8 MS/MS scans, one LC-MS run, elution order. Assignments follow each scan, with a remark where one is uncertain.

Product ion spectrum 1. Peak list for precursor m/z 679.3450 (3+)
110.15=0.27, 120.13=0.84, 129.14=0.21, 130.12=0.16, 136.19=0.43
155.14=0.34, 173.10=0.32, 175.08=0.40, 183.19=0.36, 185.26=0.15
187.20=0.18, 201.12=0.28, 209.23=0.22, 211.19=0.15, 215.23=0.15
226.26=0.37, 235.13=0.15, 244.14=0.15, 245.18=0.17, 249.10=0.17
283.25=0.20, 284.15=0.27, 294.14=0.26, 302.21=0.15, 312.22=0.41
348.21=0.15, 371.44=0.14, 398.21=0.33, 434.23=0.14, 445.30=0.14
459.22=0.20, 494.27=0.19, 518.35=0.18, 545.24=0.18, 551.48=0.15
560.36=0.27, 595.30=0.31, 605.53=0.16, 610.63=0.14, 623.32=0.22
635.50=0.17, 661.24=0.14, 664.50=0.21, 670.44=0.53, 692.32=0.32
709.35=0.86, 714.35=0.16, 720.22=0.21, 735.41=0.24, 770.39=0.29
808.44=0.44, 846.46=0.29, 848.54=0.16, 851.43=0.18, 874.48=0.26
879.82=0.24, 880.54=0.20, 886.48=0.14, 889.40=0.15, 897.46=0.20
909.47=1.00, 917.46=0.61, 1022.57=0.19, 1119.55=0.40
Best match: [+26.0157]-AKPGQDFFPLTVNYQER (confidence 0.85)
Modifications: an acetaldehyde adduct on the N-terminus
Intensity explained: 47%
Fragment matches:
- 120.13: F immonium
- 136.19: Y immonium
- 175.08: y(1)
- 226.26: b(2)
- 312.22: b(6)²⁺
- 459.22: b(8)²⁺
- 551.48: y(9)-H2O²⁺
- 560.36: y(9)²⁺
- 595.30: y(4)
- 623.32: b(6)
- 664.50: b(12)²⁺
- 692.32: y(5)-NH3
- 709.35: y(5)
- 770.39: b(7)
- 808.44: y(6)
- 848.54: y(14)-H2O²⁺
- 909.47: y(7)
- 917.46: b(8)
- 1022.57: y(8)
- 1119.55: y(9)

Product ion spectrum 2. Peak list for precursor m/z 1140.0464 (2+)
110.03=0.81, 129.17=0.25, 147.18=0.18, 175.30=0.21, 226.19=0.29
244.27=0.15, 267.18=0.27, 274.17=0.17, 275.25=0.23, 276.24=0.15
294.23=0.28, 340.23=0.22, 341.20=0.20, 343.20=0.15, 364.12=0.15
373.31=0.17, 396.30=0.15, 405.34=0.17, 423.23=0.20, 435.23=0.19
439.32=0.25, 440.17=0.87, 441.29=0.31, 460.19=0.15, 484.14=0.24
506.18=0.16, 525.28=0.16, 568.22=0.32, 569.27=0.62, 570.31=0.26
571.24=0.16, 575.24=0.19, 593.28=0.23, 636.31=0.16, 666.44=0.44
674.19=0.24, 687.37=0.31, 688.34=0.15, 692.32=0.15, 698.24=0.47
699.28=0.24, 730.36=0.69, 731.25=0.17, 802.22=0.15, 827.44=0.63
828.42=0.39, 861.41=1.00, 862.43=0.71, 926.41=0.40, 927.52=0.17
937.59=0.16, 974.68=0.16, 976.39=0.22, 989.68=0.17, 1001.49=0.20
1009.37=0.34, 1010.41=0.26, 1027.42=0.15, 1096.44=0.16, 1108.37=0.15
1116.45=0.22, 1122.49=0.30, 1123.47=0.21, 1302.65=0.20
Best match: [+26.0157]-LYHEEEVTLYDPQNVEFK (confidence 0.85)
Modifications: an acetaldehyde adduct on the N-terminus
Intensity explained: 53%
Fragment matches:
- 110.03: H immonium
- 129.17: y(1)-H2O
- 147.18: y(1)
- 275.25: a(2)
- 294.23: y(2)
- 423.23: y(3)
- 440.17: b(3)
- 441.29: b(3) isotope
- 569.27: b(4)
- 570.31: b(4) isotope
- 636.31: y(5)
- 698.24: b(5)
- 699.28: b(5) isotope
- 827.44: b(6)
- 828.42: b(6) isotope
- 861.41: y(7)
- 862.43: y(7) isotope
- 926.41: b(7)
- 927.52: b(7) isotope
- 976.39: y(8)
- 1009.37: b(8)-H2O
- 1010.41: b(8)-H2O isotope
- 1027.42: b(8)
- 1122.49: b(9)-H2O or y(9)-NH3

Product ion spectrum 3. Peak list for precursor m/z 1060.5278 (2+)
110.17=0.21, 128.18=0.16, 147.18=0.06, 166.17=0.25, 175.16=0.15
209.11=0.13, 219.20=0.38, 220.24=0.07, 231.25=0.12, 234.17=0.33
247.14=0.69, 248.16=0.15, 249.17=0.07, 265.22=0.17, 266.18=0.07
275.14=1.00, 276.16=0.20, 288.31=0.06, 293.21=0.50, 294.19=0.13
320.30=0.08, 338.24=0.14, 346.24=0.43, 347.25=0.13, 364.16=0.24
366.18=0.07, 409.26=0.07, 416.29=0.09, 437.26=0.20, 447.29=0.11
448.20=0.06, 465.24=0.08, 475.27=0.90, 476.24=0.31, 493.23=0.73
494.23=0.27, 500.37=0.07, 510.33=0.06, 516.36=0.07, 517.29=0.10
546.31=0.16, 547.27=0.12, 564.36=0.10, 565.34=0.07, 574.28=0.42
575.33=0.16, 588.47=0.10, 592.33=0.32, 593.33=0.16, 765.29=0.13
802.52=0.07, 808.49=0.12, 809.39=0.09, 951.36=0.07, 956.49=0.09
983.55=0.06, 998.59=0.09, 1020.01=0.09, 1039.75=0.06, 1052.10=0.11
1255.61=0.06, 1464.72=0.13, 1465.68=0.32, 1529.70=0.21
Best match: [+42.0106]-IHAEVPLSEM[+15.9949]FGYATQLR (confidence 0.60)
Fragment matches:
- 110.17: H immonium
- 128.18: a(1)
- 175.16: y(1)
- 265.22: a(2)
- 275.14: b(2)-H2O
- 288.31: y(2)
- 293.21: b(2)
- 346.24: b(3)-H2O
- 364.16: b(3)
- 416.29: y(3)
- 465.24: a(4)
- 475.27: b(4)-H2O
- 476.24: b(4)-H2O isotope
- 493.23: b(4)
- 494.23: b(4) isotope
- 500.37: y(4)-NH3
- 517.29: y(4)
- 564.36: a(5)
- 574.28: b(5)-H2O
- 575.33: b(5)-H2O isotope
- 588.47: y(5)
- 592.33: b(5)
- 593.33: b(5) isotope
- 765.29: y(13)²⁺
- 802.52: b(7)
- 808.49: y(7)

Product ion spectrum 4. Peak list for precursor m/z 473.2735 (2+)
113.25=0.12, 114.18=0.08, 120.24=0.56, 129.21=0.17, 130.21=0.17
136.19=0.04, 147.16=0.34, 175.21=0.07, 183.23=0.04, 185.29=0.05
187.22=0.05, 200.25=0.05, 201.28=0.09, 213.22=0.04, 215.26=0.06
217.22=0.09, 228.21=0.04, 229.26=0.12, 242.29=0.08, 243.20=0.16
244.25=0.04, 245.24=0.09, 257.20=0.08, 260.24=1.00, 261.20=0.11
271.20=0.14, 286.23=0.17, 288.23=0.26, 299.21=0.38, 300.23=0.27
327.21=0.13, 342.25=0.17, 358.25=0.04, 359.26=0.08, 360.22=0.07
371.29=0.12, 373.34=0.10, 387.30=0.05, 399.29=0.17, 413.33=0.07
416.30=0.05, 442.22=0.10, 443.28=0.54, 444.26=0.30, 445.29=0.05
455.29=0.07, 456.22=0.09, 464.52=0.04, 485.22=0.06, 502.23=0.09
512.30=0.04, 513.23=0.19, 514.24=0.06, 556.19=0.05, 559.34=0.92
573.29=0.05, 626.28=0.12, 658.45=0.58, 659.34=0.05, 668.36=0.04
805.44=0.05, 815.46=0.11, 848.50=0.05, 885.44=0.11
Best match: [+26.0157]-NFVDAIIK (confidence 0.80)
Fragment matches:
- 113.25: a(1)
- 120.24: F immonium
- 129.21: y(1)-H2O
- 147.16: y(1)
- 242.29: y(2)-H2O
- 243.20: y(2)-NH3
- 260.24: y(2)
- 271.20: b(2)-NH3 or y(5)-H2O²⁺
- 288.23: b(2)
- 359.26: a(3)
- 373.34: y(3)
- 387.30: b(3)
- 485.22: b(4)-NH3
- 502.23: b(4)
- 556.19: b(5)-NH3
- 559.34: y(5)
- 573.29: b(5)
- 658.45: y(6)
- 659.34: y(6) isotope
- 668.36: b(6)-H2O
- 805.44: y(7)

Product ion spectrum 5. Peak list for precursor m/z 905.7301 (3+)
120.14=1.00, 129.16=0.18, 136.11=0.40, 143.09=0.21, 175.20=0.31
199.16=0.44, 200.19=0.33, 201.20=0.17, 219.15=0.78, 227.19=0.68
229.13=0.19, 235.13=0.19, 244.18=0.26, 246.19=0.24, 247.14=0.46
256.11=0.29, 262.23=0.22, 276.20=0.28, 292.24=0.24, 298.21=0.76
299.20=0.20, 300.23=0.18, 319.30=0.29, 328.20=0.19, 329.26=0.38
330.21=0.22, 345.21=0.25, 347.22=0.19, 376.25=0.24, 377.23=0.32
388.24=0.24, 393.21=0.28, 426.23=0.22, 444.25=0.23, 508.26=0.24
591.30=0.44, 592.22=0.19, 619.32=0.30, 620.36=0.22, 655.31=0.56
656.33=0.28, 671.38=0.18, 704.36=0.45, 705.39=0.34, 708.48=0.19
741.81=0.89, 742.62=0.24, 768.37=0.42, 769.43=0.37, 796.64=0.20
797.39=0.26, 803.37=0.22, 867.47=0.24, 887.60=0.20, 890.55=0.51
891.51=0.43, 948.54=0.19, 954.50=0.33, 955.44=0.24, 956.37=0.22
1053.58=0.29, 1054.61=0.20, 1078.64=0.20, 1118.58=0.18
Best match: FIEAMDDDFNTPEAYSVLFDM[+15.9949]AR as its M+2 isotope (confidence 0.80); or FIEAMDDDFN[+0.9840]TPEAYSVLFDM[+15.9949]AR as its M+1 isotope (confidence 0.10)
Fragment matches, taking the likeliest candidate:
- 120.14: F immonium
- 136.11: Y immonium
- 175.20: y(1)
- 229.13: y(2)-NH3
- 246.19: y(2)
- 328.20: y(5)²⁺
- 393.21: y(3)
- 508.26: y(4)
- 655.31: y(5)
- 656.33: y(5) isotope
- 768.37: y(6)
- 867.47: y(7)
- 954.50: y(8)
- 955.44: y(8) isotope

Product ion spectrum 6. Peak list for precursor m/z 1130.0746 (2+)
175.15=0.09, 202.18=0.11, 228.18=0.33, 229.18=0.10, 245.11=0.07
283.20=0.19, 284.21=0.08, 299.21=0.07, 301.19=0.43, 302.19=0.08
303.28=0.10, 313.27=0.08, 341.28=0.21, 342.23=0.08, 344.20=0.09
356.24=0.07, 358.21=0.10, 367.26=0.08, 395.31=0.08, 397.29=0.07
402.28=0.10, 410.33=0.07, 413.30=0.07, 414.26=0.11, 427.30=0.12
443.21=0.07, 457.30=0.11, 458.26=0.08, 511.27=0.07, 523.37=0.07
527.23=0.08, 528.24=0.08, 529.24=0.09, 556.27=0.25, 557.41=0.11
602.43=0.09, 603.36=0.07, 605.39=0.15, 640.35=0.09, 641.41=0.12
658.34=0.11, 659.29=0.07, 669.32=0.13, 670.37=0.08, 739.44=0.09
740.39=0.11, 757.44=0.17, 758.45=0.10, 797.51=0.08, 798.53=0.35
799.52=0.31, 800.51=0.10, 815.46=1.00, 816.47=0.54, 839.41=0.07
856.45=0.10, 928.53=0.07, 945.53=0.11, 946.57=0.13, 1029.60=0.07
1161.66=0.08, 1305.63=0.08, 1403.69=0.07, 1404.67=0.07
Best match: none found

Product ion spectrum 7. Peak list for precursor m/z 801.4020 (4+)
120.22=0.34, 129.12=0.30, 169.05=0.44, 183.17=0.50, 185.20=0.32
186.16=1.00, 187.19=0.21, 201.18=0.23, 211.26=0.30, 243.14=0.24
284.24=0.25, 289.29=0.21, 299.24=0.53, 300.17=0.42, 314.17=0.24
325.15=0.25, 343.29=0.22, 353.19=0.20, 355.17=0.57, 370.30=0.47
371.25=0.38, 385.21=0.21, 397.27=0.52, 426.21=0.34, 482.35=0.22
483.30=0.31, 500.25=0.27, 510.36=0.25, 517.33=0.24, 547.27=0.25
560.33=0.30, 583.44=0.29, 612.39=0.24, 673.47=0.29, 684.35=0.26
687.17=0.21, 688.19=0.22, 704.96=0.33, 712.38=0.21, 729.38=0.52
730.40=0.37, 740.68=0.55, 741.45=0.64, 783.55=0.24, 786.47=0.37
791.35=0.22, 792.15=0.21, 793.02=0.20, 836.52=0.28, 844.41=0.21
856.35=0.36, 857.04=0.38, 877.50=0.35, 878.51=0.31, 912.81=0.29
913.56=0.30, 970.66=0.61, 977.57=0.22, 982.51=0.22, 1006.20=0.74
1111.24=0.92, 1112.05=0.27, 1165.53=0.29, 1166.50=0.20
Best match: GQIAIEAGLEPLADLLW[+3.9949]NEPSHDPDVEAAK (confidence 0.85)
Modifications: oxidation to kynurenine on W17
Intensity explained: 46%
Fragment matches:
- 129.12: y(1)-H2O
- 186.16: b(2)
- 201.18: y(2)-NH3
- 289.29: y(3)
- 299.24: b(3)
- 353.19: b(4)-NH3
- 370.30: b(4)
- 483.30: b(5)
- 500.25: y(5)-NH3
- 517.33: y(5)
- 583.44: y(11)²⁺
- 612.39: b(6)
- 704.96: y(13)²⁺
- 712.38: y(7)-NH3 or a(8)
- 729.38: y(7)
- 741.45: y(20)³⁺
- 836.52: b(9)-NH3
- 844.41: y(8)
- 856.35: y(15)²⁺
- 912.81: y(16)²⁺
- 970.66: y(17)²⁺
- 982.51: b(10)
- 1006.20: y(18)²⁺
- 1111.24: y(20)²⁺
- 1165.53: y(11)
- 1166.50: y(11) isotope

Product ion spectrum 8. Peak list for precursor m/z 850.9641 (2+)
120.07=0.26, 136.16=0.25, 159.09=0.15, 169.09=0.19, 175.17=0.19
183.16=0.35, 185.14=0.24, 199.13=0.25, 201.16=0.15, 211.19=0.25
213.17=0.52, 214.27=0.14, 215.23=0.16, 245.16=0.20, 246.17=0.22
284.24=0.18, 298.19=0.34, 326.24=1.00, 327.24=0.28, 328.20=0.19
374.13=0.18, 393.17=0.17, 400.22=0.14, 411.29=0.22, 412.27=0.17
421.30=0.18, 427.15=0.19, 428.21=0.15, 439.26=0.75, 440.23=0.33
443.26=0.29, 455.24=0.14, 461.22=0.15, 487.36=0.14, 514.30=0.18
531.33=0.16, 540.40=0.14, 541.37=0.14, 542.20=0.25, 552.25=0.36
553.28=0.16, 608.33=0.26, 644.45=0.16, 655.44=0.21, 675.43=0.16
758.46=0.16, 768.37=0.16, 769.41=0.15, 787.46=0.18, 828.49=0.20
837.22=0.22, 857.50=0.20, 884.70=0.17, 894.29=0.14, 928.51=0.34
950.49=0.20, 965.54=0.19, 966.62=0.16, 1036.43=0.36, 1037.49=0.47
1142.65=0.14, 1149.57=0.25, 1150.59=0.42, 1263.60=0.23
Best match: [+26.0157]-EGILLIADEIATGFGR (confidence 0.90)
Modifications: an acetaldehyde adduct on the N-terminus
Intensity explained: 35%
Fragment matches:
- 120.07: F immonium
- 175.17: y(1)
- 185.14: a(2)
- 213.17: b(2)
- 298.19: a(3)
- 326.24: b(3)
- 411.29: a(4)
- 421.30: b(4)-H2O
- 439.26: b(4)
- 552.25: b(5)
- 553.28: b(5) isotope
- 608.33: y(6)
- 965.54: y(9)
- 1036.43: y(10)
- 1149.57: y(11)

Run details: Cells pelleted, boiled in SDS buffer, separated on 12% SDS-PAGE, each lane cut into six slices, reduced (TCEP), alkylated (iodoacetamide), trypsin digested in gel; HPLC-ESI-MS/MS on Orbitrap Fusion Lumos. The sample: organism: Salmonella enterica serovar Typhimurium; material: cells; medium: M9CA medium with glucose. Enzymatic digestion was performed using trypsin. Which instrument? Orbitrap Fusion Lumos. Fragment tolerance: 0.5 m/z.